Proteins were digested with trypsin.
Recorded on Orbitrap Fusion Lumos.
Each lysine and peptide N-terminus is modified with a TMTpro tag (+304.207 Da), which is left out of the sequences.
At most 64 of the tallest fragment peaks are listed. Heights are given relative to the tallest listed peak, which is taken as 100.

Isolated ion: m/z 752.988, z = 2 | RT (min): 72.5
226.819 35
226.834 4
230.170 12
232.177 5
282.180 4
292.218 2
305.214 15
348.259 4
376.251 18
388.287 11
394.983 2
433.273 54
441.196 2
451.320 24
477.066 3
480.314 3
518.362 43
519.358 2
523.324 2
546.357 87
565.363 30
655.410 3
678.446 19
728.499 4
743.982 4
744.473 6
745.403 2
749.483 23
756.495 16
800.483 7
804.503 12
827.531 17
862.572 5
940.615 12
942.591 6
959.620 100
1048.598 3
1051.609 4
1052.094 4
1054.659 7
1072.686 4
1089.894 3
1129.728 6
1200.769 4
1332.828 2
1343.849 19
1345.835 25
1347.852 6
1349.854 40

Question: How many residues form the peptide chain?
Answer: It contains 9 residues.

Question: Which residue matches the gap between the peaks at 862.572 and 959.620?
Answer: The gap amounts to 97.048; the matching residue is proline (P) at residue mass 97.053.

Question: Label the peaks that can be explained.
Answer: 282.180 [int PLA] | 305.214 [whole tag] | 348.259 [a1] | 376.251 [b1] | 433.273 [b2] | 451.320 [y1] | 480.314 [y6²⁺] | 518.362 [a3] | 546.357 [b3] | 565.363 [y2] | 678.446 [y3] | 728.499 [a5] | 743.982 [precursor-H2O²⁺] | 744.473 [precursor-NH3²⁺] | 749.483 [y4] | 756.495 [b5] | 827.531 [b6] | 862.572 [y5] | 940.615 [b7] | 942.591 [y6-NH3] | 959.620 [y6] | 1054.659 [b8] | 1129.728 [y8]

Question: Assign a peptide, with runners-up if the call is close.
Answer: AGIPLALNK
Est. probability: 99%

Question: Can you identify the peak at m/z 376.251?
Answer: Peak at m/z 376.251, assigned b1: the first residue (A), charge 1+.

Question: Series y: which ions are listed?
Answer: y1, y2, y3, y4, y5, y6 and y8.

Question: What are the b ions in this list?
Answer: b1, b2, b3, b5, b6, b7 and b8.

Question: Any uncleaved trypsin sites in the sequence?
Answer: None were missed.